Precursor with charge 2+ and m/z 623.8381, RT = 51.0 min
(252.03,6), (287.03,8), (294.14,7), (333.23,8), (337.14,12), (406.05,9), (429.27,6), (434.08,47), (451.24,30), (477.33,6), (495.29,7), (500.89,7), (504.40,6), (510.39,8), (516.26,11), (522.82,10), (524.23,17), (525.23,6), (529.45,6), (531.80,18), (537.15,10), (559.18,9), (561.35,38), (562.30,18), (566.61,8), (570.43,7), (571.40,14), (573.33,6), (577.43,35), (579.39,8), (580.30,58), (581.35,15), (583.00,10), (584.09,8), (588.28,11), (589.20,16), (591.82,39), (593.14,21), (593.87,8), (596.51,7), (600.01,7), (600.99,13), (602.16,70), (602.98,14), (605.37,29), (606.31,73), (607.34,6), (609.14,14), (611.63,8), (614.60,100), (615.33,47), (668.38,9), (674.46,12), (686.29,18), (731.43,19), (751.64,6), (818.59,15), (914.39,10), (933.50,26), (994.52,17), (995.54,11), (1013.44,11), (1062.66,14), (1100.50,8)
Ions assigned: y3 = 333.23, y4 = 504.40, y5 = 561.35, y6 = 674.46, y7 = 731.43, y8 = 818.59, y9 = 933.50, y10 = 1062.66, y10 2+ = 531.80, y11 2+ = 588.28, b4 = 429.27, b5 = 516.26, b6 = 573.33, b7 = 686.29, b9 = 914.39, b10 = 1013.44, b11 = 1100.50, y11-H2O 2+ = 579.39, b7-H2O = 668.38, prec-H2O 2+ = 614.60, y5 isotope = 562.30
Possible peptides: {"ALEDSGIGK(carb)VSK": "very likely, 90%"}
Formula: C52H91N15O20
Error: +4.1 ppm
Share of listed intensity explained: 33%
Backbone bonds with an ion: 11 of 11
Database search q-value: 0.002
Protein match: Aconitate hydratase A (citB, P09339)
Residues: 33-44
Measured neutral mass: 1245.662 Da
Order not shown by the fragments: none

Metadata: Species: Bacillus subtilis subsp. subtilis str. 168. Conditions of this sample: strain: 168 trp+; material: cells; extract: Lys-C digest; method: LTQ Orbitrap Elite, CID. Note that fragmentation was by CID. Fragment masses are of low resolution, good to about 0.5 m/z.